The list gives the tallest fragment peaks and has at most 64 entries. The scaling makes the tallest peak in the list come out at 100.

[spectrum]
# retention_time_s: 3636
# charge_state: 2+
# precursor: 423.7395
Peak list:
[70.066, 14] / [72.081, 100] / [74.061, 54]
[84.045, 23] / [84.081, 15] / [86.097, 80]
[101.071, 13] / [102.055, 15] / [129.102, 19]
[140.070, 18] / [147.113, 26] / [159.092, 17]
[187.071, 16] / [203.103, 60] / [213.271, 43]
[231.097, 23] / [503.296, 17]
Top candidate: TELWAVK
Certainty: fairly high, 90%
Close rivals: n/a
Molecular formula: C40H63N9O11 | Intensity explained: 81% | Backbone bonds with an ion: 3 of 6 | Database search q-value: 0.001 | Measured neutral mass: 845.464 Da | Residues whose order the peaks leave open: T1-E2, W4-V6
Peaks accounted for: 72.081 is immonium V, 86.097 is immonium L/I, 203.103 is a2, 74.061 is a1, 147.113 is y1, 84.045 is immonium E-18, 231.097 is b2, 129.102 is y1-18, 503.296 is y4, 159.092 is immonium W, 84.081 is immonium K-17, 102.055 is immonium E

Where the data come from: The sample comes from Microbacterium sp. LEw-1055. For digestion, trypsin was used. Spectra from Q Exactive HF.